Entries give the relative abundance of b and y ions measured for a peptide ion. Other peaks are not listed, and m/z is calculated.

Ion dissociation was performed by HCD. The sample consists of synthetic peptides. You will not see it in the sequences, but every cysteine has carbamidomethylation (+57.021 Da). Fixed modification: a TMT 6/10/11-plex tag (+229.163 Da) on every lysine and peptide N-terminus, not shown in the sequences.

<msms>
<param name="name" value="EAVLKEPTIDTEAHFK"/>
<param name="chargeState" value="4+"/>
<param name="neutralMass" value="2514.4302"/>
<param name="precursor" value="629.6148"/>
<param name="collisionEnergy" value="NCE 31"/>
<moz>330.705 359.213 366.224 376.276 430.250 430.745 481.269 500.334 523.344 529.318 564.855 642.402 660.403 663.905 665.038 694.375 720.447 731.440 777.961 828.485 860.483 893.006 928.524</moz>
<intensity>571 57 257 486 57 29 200 171 1000 114 457 86 314 257 57 57 143 114 514 114 29 371 314</intensity>
<label>"y3^2+" "b1" "y4^2+" "y1" "b2" "y5^2+" "y6^2+" "b5^2+" "y2" "b3" "b6^2+" "b4" "y3" "b8^2+" "b14^3+" "y10^2+" "b9^2+" "y4" "b10^2+" "b11^2+" "y5" "b12^2+" "b13^2+"</label>
</msms>

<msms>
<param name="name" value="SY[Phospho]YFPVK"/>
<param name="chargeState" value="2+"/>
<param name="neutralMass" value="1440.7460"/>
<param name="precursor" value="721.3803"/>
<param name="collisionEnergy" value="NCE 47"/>
<moz>317.202 376.276 475.344 560.232 572.397 719.465 723.295 870.364 882.529</moz>
<intensity>770 1000 200 450 790 130 440 180 10</intensity>
<label>"b1" "y1" "y2" "b2" "y3" "y4" "b3" "b4" "y5"</label>
</msms>

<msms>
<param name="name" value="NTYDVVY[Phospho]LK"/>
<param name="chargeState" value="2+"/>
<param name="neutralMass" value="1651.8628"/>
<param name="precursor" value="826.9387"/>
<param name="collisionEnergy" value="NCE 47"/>
<moz>344.213 376.276 445.261 489.360 608.324 723.351 732.389 822.419 831.458 921.488 930.526 1164.518</moz>
<intensity>500 350 270 140 80 1000 40 210 30 80 30 10</intensity>
<label>"b1" "y1" "b2" "y2" "b3" "b4" "y3" "b5" "y4" "b6" "y5" "b7"</label>
</msms>

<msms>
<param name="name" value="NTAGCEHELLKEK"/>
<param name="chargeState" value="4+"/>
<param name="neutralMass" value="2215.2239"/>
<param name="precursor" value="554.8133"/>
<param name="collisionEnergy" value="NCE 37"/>
<moz>344.213 376.276 431.792 445.261 452.287 488.334 500.229 505.318 516.298 544.876 564.751 573.319 609.397 621.293 677.927 733.350 742.448 862.393</moz>
<intensity>135 459 351 270 216 541 541 243 270 1000 406 432 973 108 297 216 81 676</intensity>
<label>"b1" "y1" "y3^2+" "b2" "y7^3+" "y4^2+" "b7^2+" "y2" "b3" "y5^2+" "b8^2+" "b4" "y6^2+" "b9^2+" "y7^2+" "b5" "y8^2+" "b6"</label>
</msms>

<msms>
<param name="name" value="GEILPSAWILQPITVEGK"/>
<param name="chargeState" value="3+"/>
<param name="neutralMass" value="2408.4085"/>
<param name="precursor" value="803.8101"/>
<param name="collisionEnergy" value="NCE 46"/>
<moz>287.192 376.276 416.234 433.297 529.318 562.340 642.402 661.408 739.455 762.456 826.487 897.524 972.593 1083.604</moz>
<intensity>20 110 430 310 630 250 1000 120 30 160 220 370 110 70</intensity>
<label>"b1" "y1" "b2" "y2" "b3" "y3" "b4" "y4" "b5" "y5" "b6" "b7" "y7" "b8"</label>
</msms>

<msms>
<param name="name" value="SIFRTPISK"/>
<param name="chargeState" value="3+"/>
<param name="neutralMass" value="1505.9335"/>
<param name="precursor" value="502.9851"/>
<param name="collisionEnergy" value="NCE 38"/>
<moz>317.202 337.226 367.232 376.276 417.755 430.286 463.308 522.824 539.335 566.340 576.392 577.355 595.877 673.445 774.492</moz>
<intensity>150 140 450 280 110 390 1000 40 60 80 300 220 90 750 220</intensity>
<label>"b1" "y4^2+" "b4^2+" "y1" "b5^2+" "b2" "y2" "b7^2+" "y7^2+" "b8^2+" "y3" "b3" "y8^2+" "y4" "y5"</label>
</msms>

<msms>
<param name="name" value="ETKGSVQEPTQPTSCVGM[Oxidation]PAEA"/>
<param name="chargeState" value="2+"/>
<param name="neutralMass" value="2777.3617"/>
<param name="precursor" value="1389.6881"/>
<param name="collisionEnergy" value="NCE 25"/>
<moz>387.187 534.223 591.244 690.313 817.518 822.454 850.343 937.375 961.572 1045.035 1060.640 1094.570 1123.080 1135.476 1188.699 1196.598 1263.534 1280.643 1317.741 1345.164 1461.635 1515.842 1590.677 1643.901</moz>
<intensity>170 40 40 50 40 40 50 50 20 80 90 290 100 420 90 1000 40 240 390 440 170 60 30 270</intensity>
<label>"y4" "y5" "y6" "y7" "b3" "b11^2+" "y8" "y9" "b5" "b15^2+" "b6" "b16^2+" "b17^2+" "y11" "b7" "b18^2+" "y12" "b20^2+" "b8" "b21^2+" "y14" "b10" "y15" "b11"</label>
</msms>

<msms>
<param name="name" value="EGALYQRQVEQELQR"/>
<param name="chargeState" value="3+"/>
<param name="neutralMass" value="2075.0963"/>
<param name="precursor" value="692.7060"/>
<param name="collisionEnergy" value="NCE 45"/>
<moz>175.119 303.178 359.213 487.271 524.293 545.304 588.322 600.355 637.856 657.350 673.363 702.378 763.419 766.407 802.405 830.942 859.453 891.477 901.474 951.500 1029.532 1047.578 1403.748 1476.755</moz>
<intensity>740 110 200 1000 150 80 140 850 90 30 210 230 270 160 210 60 50 130 170 30 150 20 30 50</intensity>
<label>"y1" "y2" "b1" "b3" "b7^2+" "y4" "b8^2+" "b4" "b9^2+" "y10^2+" "y5" "b10^2+" "b5" "b11^2+" "y6" "y13^2+" "y14^2+" "b6" "y7" "b14^2+" "y8" "b7" "b10" "y11"</label>
</msms>